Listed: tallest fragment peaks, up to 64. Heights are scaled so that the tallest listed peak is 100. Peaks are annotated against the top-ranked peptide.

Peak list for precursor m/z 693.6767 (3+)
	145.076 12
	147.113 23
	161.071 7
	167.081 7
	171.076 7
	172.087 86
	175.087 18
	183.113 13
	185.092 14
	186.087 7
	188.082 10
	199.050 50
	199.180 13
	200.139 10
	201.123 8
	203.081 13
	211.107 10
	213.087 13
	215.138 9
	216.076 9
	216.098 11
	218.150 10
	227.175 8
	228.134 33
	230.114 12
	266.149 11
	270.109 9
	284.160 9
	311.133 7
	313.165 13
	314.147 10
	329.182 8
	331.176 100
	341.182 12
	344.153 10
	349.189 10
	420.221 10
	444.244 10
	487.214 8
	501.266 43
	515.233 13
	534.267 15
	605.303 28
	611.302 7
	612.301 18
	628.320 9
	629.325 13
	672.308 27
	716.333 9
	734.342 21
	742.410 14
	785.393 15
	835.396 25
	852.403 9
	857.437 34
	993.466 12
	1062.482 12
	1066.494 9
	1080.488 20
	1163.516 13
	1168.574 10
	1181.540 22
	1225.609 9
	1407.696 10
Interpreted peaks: 147.113 is y1 +K; 218.150 is y2 +A; 444.244 is y4 +PE; 501.266 is y5 +G; 629.325 is y6 +Q; 742.410 is y7 +L; 857.437 is y8 +D; 1168.574 is y11 +PDV; 1225.609 is y12 +G; 612.301 is b7; 200.139 is y2-H2O; 201.123 is y2-NH3; 329.182 is y3-H2O; 420.221 is y8-H2O(2+)
Candidates:
1. GDVPSVGLEGPDVDLQGPEAK [99%]
PTMs: none
Elemental formula: C89H143N23O34
Share of listed intensity explained: 21%
Bonds covered: 10 of 20
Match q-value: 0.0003
Protein match: Neuroblast differentiation-associated protein AHNAK (AHNAK, Q09666)
Position in protein: 5210-5230
Neutral mass: 2078.008 Da
Order not fixed by the main ion series: G1-G7, L8-E9, P11-V13, P18-E19

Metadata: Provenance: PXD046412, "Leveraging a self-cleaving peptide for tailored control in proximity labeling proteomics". The sample derives from Homo sapiens. Proteolytic enzyme: trypsin. Source instrument: Q Exactive HF. Processing: isotope clusters collapsed and converted to charge 1; other peaks left as measured.